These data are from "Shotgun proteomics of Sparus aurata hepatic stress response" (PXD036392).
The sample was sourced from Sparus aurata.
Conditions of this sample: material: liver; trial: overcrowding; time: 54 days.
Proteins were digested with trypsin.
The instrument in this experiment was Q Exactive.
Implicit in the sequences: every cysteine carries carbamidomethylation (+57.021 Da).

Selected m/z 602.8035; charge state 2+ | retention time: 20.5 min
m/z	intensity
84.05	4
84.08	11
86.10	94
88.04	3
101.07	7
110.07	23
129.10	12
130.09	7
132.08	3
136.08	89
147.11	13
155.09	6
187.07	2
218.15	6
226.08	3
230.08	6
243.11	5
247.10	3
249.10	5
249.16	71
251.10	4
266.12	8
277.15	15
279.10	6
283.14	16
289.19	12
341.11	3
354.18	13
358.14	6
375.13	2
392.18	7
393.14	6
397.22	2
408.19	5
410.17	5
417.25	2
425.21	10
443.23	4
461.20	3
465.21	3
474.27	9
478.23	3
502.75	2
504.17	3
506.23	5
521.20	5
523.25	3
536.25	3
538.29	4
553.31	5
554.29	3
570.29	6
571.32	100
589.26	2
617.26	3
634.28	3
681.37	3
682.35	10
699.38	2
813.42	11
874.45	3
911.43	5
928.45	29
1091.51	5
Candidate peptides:
- IYDNQPGQAAK: 0.99
Mods: none; Theoretical neutral mass: 1203.5884 Da; Intensity explained: 84%; Bonds covered: 10 of 10; Protein's organism: Sparus aurata; Residues whose order the peaks leave open: none
Assignments:
84.05	4	imm(Q-NH3)
84.08	11	imm(K-NH3)
86.10	94	imm(L/I)
88.04	3	imm(D)
101.07	7	imm(Q)
110.07	23	unassigned
129.10	12	y1-H2O+
130.09	7	y1-NH3+
132.08	3	unassigned
136.08	89	imm(Y)
147.11	13	y1+
155.09	6	unassigned
187.07	2	unassigned
218.15	6	y2+
226.08	3	unassigned
230.08	6	DN internal
243.11	5	NQ internal
247.10	3	unassigned
249.10	5	unassigned
249.16	71	a2+
251.10	4	YD-CO internal
266.12	8	unassigned
277.15	15	b2+
279.10	6	YD internal
283.14	16	QPG internal
289.19	12	y3+
341.11	3	unassigned
354.18	13	PGQA internal
358.14	6	DNQ internal
375.13	2	unassigned
392.18	7	b3+
393.14	6	YDN internal
397.22	2	unassigned
408.19	5	unassigned
410.17	5	unassigned
417.25	2	y4+
425.21	10	PGQAA internal
443.23	4	unassigned
461.20	3	unassigned
465.21	3	unassigned
474.27	9	y5+
478.23	3	a4+
502.75	2	unassigned
504.17	3	unassigned
506.23	5	b4+
521.20	5	YDNQ internal
523.25	3	unassigned
536.25	3	unassigned
538.29	4	unassigned
553.31	5	unassigned
554.29	3	y6-NH3+
570.29	6	unassigned
571.32	100	y6+
589.26	2	unassigned
617.26	3	b5-NH3+
634.28	3	b5+
681.37	3	unassigned
682.35	10	y7-NH3+
699.38	2	y7+
813.42	11	y8+
874.45	3	unassigned
911.43	5	y9-NH3+
928.45	29	y9+
1091.51	5	y10+